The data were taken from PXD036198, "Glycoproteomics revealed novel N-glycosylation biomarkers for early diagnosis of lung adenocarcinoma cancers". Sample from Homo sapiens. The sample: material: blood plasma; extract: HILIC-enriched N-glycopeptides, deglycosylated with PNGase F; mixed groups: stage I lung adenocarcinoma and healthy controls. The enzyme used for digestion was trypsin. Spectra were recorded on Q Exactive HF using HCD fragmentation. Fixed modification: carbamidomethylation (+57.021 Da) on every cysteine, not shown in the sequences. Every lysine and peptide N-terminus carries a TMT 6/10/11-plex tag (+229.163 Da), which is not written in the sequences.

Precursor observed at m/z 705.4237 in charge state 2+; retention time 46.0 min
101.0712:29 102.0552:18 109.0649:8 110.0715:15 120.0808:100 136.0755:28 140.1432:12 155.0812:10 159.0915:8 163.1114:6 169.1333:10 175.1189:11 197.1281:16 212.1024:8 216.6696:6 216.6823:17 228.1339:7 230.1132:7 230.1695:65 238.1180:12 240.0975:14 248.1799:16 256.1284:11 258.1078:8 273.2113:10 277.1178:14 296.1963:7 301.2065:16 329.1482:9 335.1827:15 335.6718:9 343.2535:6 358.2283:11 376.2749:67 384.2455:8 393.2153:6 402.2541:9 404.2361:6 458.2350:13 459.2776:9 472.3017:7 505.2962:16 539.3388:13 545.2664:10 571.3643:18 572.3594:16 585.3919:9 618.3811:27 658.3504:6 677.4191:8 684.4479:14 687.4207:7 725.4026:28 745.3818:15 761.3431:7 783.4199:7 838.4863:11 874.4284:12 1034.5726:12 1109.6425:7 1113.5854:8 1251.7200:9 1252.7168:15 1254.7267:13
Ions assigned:
y1	376.2749
y4	725.4026
y5	838.4863
y8	1109.6425
b1	301.2065
b2	402.2541
b3	459.2776
b4	572.3594
b8	1034.5726
b2-H2O	384.2455
a1	273.2113
imm(F)	120.0808
tag ion	230.1695
Matches:
- ATGILSFDK, probability 0.99
Mods: only the fixed ones; Elemental formula: C59[13C]8H110N12[15N]2O18; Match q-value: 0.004; From protein: Haptoglobin (HP, P00738); Residues: 371-379; Cleavage: one end was not made by the enzyme; Stretches of unproven order: S6-D8